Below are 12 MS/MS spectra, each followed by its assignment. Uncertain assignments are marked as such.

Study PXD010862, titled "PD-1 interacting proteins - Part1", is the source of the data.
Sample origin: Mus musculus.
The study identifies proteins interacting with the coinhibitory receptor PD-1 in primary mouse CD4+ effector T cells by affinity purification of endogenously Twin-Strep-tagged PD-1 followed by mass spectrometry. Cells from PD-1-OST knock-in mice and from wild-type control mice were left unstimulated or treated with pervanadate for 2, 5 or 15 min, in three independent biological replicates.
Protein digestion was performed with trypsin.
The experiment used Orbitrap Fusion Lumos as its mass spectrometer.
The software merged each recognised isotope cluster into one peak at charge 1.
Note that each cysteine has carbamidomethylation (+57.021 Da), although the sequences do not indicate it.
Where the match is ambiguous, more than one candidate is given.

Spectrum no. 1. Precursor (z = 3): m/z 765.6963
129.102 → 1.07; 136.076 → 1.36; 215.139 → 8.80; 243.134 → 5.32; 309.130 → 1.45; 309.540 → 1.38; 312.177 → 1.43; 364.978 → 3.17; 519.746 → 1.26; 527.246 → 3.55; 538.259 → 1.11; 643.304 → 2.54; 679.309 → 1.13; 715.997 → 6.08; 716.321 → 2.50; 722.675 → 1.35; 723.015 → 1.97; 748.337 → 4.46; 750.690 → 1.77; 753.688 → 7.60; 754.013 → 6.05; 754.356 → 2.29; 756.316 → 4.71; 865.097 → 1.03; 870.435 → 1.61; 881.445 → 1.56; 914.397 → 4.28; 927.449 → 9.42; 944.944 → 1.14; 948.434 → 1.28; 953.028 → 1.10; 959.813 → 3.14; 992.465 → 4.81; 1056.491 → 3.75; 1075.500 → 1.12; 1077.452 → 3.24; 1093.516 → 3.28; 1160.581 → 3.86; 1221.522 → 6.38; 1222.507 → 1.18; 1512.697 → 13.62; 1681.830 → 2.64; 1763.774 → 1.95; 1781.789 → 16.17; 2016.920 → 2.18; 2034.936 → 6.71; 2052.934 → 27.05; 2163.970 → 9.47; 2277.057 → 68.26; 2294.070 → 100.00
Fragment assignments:
a2 215.139
b2 243.134
y9-H2O++ 519.746
y4 527.246
y11++ 643.304
b14-NH3++ 748.337
y7 870.435
b8 881.445
y8 927.449
b17-NH3++ 944.944
b9-H2O 992.465
y9 1056.491
b10-H2O 1093.516
b14 1512.697
y15-H2O 1763.774
y15 1781.789
b18-H2O 2016.920
b18 2034.936
y18 2052.934
b19 2163.970
Rank 1: ELGTLHTEETQEGSQKHEEL
Assignment confidence: 0.99
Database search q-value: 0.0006
Precursor neutral mass: 2294.067 Da

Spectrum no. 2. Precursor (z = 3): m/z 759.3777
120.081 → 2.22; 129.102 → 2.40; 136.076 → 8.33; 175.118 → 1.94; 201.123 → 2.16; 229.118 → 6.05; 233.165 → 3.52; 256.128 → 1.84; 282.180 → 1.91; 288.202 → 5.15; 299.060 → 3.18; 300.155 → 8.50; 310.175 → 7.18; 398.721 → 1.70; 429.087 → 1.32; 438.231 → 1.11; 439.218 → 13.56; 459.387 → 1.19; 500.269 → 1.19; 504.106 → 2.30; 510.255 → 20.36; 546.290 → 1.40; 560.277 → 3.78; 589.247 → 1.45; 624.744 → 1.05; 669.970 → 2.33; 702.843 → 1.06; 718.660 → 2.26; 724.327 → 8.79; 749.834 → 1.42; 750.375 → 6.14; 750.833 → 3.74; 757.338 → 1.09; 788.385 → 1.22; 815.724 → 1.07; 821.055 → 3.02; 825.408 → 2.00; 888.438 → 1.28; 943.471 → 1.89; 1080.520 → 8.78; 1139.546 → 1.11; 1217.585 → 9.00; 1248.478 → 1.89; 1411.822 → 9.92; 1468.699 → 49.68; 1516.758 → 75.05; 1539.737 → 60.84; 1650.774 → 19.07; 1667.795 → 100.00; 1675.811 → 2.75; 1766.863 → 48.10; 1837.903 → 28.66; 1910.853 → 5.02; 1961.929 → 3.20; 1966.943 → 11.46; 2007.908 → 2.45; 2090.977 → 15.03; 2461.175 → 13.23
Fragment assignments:
y1 175.118
int(VE-CO) 201.123
int(VE) 229.118
a3 282.180
int(VEA) 300.155
b3 310.175
b4 439.218
b5 510.255
b9-NH3 888.438
y12 1468.699
y13 1539.737
y14-NH3 1650.774
y14 1667.795
y15 1766.863
y16 1837.903
y17 1966.943
Rank 1: (pyro)-QVVEAVQAPVQERPEAEEER
Assignment confidence: 0.90
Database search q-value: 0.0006
Precursor neutral mass: 2275.111 Da

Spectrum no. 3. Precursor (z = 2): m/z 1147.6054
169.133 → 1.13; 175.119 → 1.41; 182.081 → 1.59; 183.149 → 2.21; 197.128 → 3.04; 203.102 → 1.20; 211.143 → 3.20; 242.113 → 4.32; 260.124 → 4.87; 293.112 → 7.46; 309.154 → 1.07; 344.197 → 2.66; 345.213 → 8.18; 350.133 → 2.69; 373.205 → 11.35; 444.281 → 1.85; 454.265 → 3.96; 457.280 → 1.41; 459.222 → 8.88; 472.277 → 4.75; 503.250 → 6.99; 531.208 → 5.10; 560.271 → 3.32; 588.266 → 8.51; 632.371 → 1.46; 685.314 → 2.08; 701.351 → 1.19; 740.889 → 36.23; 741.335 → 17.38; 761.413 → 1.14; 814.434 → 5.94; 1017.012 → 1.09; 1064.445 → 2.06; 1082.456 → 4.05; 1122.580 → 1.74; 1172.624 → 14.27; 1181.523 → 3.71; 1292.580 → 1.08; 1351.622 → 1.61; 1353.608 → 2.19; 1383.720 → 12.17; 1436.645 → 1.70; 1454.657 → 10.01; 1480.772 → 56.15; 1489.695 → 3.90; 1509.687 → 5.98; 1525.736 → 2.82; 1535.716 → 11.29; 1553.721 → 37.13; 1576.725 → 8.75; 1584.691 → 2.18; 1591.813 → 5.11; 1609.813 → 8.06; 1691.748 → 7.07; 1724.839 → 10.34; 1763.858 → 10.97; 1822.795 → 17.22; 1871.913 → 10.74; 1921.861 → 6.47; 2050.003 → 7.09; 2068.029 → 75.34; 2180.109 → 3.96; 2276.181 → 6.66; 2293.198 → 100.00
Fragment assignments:
y1 175.119
int(PPN) 309.154
int(PVF) 344.197
int(LPVF) 457.280
int(PVFD) 459.222
int(PVFDE) 588.266
y5 632.371
int(PVFDEP) 685.314
y13++ 740.889
y6 761.413
b7 814.434
b10 1122.580
y10 1172.624
y12 1383.720
y13 1480.772
y14-H2O 1591.813
y14 1609.813
y15 1724.839
y16 1871.913
y18-H2O 2050.003
y18 2068.029
Rank 1: ILPVFDEPPNPTNVEESLKR
Assignment confidence: 0.99
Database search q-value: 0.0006
Precursor neutral mass: 2293.196 Da

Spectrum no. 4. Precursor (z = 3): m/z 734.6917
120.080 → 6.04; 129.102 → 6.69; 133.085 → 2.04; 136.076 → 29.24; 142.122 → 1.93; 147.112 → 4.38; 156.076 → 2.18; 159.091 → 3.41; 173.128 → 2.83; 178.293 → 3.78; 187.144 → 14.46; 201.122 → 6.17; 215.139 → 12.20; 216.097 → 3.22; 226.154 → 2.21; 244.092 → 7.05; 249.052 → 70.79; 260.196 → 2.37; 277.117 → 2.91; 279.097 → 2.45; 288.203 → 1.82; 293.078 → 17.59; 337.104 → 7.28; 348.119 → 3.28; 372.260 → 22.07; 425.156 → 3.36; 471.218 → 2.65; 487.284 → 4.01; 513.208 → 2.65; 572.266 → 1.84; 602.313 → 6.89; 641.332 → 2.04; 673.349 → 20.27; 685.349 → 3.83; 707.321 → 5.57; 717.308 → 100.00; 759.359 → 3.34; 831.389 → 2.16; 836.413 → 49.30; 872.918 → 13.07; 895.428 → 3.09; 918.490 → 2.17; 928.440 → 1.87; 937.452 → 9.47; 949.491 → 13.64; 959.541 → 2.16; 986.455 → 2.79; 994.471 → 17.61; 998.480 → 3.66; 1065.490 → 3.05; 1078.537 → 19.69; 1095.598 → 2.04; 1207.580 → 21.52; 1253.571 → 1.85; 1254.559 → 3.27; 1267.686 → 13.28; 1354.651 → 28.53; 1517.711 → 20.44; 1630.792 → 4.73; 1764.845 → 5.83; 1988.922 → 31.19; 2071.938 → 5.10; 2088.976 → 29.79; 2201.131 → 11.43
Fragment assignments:
imm(F) 120.080
y1-H2O 129.102
imm(Y) 136.076
y1 147.112
a2 187.144
b2 215.139
int(TN) 216.097
int(PK) 226.154
int(NE) 244.092
int(FE) 277.117
y3 372.260
int(NENL) 471.218
y4 487.284
b5 572.266
y5 602.313
y6 673.349
b6 685.349
y12++ 759.359
b7-NH3 831.389
y7 836.413
y14++ 872.918
y15-H2O++ 928.440
y15++ 937.452
y8 949.491
y16++ 994.471
y9 1078.537
y10 1207.580
b10 1253.571
y11 1354.651
y12 1517.711
y13 1630.792
y17-NH3 2071.938
y17 2088.976
Rank 1: LTNENLYFEELYADDPKK
Assignment confidence: 0.99
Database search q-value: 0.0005
Precursor neutral mass: 2201.053 Da

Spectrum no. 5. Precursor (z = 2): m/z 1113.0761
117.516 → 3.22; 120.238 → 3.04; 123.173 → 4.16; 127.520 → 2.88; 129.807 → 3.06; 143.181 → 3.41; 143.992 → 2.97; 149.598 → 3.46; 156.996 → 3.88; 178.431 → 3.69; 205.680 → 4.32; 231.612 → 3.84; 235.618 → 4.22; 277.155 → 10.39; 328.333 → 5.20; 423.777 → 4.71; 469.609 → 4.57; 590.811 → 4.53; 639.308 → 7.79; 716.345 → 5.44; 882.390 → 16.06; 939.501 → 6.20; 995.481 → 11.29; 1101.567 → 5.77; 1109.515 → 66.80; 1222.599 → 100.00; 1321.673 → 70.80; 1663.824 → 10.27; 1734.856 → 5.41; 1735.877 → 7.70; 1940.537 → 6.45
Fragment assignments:
b2 277.155
y5 639.308
y7 882.390
y8 995.481
y9 1109.515
y10 1222.599
y11 1321.673
y14 1663.824
y15 1734.856
Rank 1: IYLTADNLVLNLQDESFTR
Assignment confidence: 0.99
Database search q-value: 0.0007
Precursor neutral mass: 2224.138 Da

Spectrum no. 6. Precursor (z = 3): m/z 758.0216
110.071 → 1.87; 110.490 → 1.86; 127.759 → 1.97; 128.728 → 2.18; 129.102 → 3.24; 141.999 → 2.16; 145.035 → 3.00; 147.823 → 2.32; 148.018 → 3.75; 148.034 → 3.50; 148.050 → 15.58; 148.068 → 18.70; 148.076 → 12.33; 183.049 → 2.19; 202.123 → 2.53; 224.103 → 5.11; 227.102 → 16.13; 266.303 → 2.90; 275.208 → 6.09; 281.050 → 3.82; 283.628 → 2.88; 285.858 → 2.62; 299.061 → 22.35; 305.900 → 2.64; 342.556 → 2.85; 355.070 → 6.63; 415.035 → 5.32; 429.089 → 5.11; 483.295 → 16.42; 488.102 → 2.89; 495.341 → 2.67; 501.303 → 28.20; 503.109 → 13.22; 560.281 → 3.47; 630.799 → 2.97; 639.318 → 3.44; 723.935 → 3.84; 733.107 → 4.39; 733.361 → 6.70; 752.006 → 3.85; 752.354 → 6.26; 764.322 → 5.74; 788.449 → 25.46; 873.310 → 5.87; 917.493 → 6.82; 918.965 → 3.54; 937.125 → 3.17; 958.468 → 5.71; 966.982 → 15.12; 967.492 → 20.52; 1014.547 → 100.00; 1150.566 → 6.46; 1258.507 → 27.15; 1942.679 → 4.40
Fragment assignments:
imm(H) 110.071
y1-H2O 129.102
int(PE) 227.102
y2 275.208
y4-H2O 483.295
y4 501.303
int(PPHLD) 560.281
y7 788.449
y8 917.493
y18-NH3++ 958.468
y18++ 966.982
y18++ isotope 967.492
y9 1014.547
b12 1258.507
Rank 1: ATS(ph)PPHLDGTSNPESTVPEKK
Assignment confidence: 0.60
Runners-up: AT(ph)SPPHLDGTSNPESTVPEKK 0.30
Precursor neutral mass: 2271.043 Da

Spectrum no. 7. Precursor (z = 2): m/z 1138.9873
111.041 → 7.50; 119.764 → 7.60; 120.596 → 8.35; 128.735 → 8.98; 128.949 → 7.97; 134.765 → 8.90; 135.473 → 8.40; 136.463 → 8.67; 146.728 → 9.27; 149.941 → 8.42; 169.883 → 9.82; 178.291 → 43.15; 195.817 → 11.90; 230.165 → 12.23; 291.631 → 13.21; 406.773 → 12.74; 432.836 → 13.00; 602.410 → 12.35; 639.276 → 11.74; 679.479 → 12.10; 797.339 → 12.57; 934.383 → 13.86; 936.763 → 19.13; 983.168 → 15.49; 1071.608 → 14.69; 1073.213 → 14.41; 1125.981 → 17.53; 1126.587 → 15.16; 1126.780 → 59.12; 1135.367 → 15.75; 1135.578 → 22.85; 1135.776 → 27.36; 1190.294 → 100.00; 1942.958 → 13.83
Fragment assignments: no ion series assigned
Rank 1: no peptide assigned
Precursor neutral mass: 2275.960 Da

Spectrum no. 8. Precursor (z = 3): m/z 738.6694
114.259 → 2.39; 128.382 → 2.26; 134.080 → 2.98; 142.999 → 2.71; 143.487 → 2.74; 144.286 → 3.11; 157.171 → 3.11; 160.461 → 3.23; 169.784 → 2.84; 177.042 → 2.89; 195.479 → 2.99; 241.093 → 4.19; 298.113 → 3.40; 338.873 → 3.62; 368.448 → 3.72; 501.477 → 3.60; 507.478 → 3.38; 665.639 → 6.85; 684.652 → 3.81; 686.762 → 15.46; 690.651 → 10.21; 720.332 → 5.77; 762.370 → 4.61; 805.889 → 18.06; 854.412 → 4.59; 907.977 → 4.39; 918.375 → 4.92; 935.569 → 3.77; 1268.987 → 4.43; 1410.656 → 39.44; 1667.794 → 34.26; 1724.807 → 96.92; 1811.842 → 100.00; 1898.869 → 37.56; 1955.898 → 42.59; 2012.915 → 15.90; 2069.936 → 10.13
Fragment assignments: no ion series assigned
Rank 1: no reliable match
Precursor neutral mass: 2212.986 Da

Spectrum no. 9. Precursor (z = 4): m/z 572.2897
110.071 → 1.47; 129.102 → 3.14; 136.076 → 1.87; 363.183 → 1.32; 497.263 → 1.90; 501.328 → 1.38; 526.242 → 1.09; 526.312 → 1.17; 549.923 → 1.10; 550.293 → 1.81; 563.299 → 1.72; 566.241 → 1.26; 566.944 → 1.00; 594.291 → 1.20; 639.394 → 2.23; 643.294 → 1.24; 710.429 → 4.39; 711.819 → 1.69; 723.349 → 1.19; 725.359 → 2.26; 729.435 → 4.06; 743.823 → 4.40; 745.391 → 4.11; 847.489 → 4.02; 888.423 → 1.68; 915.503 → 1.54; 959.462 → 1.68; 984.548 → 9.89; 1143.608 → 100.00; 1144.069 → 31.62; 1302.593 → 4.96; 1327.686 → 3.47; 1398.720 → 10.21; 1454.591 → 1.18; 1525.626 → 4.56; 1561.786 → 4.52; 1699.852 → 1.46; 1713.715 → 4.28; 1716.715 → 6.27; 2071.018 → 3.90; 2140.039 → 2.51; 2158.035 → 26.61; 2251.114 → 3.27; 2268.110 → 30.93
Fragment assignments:
imm(H) 110.071
imm(Y) 136.076
b7++ 363.183
b14+++ 526.242
y4 526.312
b15+++ 549.923
y9++ 550.293
b11++ 594.291
y5 639.394
b12-NH3++ 643.294
y6 710.429
b13-NH3++ 711.819
b7 725.359
y7 847.489
b8 888.423
b9 959.462
y8 984.548
b12 1302.593
y11 1327.686
y12 1398.720
y13 1561.786
y18 2071.018
y19-H2O 2140.039
y19 2158.035
Rank 1: KSGVTDHYALDDHHALHLTR
Assignment confidence: 0.99
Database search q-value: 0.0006
Precursor neutral mass: 2285.130 Da

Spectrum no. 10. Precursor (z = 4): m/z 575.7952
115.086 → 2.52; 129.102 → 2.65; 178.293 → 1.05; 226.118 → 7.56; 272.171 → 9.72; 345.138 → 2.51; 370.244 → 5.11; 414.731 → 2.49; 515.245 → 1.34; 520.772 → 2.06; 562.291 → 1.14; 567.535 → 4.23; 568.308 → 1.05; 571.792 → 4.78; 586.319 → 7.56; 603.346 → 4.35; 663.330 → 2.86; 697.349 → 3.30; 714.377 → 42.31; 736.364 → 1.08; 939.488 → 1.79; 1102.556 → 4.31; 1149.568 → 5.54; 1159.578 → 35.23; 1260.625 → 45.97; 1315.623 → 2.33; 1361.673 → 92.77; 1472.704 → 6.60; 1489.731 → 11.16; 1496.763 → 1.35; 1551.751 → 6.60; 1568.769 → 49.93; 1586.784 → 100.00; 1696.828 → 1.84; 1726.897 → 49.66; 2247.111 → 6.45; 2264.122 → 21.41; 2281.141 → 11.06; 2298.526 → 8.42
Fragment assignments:
int(QP) 226.118
y2 272.171
int(SEQ) 345.138
b4 370.244
b10++ 520.772
b11-H2O++ 562.291
b6-H2O 568.308
b6 586.319
b7-NH3 697.349
b7 714.377
y14-H2O++ 736.364
b9 939.488
y10 1102.556
y11 1159.578
y12 1260.625
y13 1361.673
y14-NH3 1472.704
y14 1489.731
y15-H2O 1568.769
y15 1586.784
y16-H2O 1696.828
Rank 1: KAAVSEQPQTTGGSQATTREPR
Assignment confidence: 0.90
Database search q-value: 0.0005
Precursor neutral mass: 2299.152 Da

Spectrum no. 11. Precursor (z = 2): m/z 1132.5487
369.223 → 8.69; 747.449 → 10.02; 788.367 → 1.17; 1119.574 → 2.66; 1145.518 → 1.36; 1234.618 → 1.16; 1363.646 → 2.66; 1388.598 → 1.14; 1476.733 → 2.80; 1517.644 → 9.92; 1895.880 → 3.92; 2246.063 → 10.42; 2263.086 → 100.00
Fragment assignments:
y3 369.223
y7 747.449
b7 788.367
y10 1119.574
b10 1145.518
y12 1363.646
b12 1388.598
y13 1476.733
b13 1517.644
b17 1895.880
Rank 1: (pyro)-QSPLQNHLEDNEEPPALPPR
Assignment confidence: 0.90
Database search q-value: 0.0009
Precursor neutral mass: 2263.083 Da

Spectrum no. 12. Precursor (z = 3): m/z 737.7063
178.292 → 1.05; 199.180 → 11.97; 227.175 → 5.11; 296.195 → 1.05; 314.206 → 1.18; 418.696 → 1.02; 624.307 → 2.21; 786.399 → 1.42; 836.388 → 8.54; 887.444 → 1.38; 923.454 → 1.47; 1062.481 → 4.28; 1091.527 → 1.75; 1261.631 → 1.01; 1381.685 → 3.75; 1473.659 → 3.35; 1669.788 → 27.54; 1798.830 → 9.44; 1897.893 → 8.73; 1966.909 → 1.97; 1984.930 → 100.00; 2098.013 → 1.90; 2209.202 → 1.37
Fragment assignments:
a2 199.180
b2 227.175
b3-H2O 296.195
b3 314.206
y7++ 418.696
y5 624.307
y7 836.388
b16-NH3++ 923.454
y9 1062.481
y14 1669.788
y15 1798.830
y16 1897.893
y17-H2O 1966.909
y17 1984.930
y18 2098.013
Rank 1: LISVEPRPEQPEPDFQSSR
Assignment confidence: 0.90
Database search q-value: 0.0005
Precursor neutral mass: 2210.097 Da